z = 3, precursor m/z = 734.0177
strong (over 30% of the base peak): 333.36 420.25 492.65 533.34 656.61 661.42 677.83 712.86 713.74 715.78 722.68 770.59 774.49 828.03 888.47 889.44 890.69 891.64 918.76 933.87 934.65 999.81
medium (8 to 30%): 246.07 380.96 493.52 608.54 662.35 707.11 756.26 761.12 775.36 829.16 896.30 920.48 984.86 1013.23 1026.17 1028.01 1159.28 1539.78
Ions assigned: 333.36 y3+ +GEK, 420.25 y4+ +S, 533.34 y5+ +I, 661.42 y6+ +Q, 774.49 y7+ +I, 492.65 y9++ +PL, 999.81 y17++, 608.54 b10++, 1539.78 b13+ +PLI, 770.59 b13++, 934.65 b16++ +QIS, 662.35 y6+ 13C, 775.36 y7+ 13C
Possible identities:
- TTFGYEEW(+15.99)EGPLIQISGEK, 65%
Observed mass: 2199.031 Da

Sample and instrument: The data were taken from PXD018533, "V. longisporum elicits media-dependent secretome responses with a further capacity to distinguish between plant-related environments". The sample under study is from Verticillium longisporum. Experimental condition: strain: Vl43; material: culture supernatant (exoproteome); medium: simulated xylem medium; time: 4 days in test medium after 4 days pre-culture. Proteolysis was carried out with trypsin. Recorded with CID fragmentation (instrument: LTQ Orbitrap Velos). Fragment masses are of low resolution, good to about 0.5 m/z.